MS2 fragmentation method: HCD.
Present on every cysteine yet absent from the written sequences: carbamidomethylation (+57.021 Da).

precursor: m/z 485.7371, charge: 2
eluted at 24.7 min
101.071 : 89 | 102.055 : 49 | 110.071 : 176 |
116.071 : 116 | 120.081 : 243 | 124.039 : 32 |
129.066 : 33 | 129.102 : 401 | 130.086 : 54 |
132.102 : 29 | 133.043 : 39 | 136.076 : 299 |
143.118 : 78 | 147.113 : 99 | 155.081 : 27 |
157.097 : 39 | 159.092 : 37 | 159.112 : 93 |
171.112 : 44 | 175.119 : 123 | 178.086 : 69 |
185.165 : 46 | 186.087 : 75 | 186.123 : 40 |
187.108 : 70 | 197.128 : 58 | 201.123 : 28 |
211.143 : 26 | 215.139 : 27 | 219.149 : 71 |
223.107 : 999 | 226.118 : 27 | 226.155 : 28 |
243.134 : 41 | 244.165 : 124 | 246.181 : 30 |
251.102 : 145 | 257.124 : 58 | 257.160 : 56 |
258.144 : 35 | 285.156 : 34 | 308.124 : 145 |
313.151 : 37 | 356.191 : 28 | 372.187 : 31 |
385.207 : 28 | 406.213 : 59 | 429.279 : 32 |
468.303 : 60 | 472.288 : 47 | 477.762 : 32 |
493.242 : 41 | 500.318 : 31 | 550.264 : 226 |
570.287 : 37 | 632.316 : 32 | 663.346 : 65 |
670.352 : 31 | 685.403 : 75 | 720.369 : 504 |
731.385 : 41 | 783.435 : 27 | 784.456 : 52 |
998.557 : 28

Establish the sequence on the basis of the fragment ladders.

The 2+ precursor at m/z 485.7371 corresponds to a neutral mass of 969.460 Da.

Reading from the C-terminal end, the y series starts at water plus a proton (19.018):
y1 147.113: +128.095 = K
y2 246.181: +99.068 = V
y3 406.213: +160.032 = C(+57.02)
y4 493.242: +87.029 = S
y5 550.264: +57.022 = G
y6 663.346: +113.082 = L/I
y7 720.369: +57.023 = G
Between the last y ion and the whole peptide (MH+): 250.10 = a gap consistent with S + Y

b series, N-terminal residue first, counted from a proton (1.007):
b2 251.102: +250.095 = a gap consistent with S + Y
b3 308.124: +57.022 = G

Sequence with mass gaps: <250.095>GLGSCVK. Leu and Ile weigh the same, so both are written L.

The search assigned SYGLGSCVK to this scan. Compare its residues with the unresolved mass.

- SY: calculated 250.095, observed 250.095
Total: 969.459 Da calculated, 969.460 Da from the precursor.

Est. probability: 0.99
Fragment ions: 147.11 -> y1, 246.18 -> y2, 406.21 -> y3, 493.24 -> y4, 550.26 -> y5, 663.35 -> y6, 720.37 -> y7, 251.10 -> b2, 308.12 -> b3, 129.10 -> y1-H2O, 130.09 -> y1-NH3, 223.11 -> a2, 143.12 -> GL-CO internal, 171.11 -> GL internal, 258.14 -> LGS internal, 133.04 -> immonium C(cam), 136.08 -> immonium Y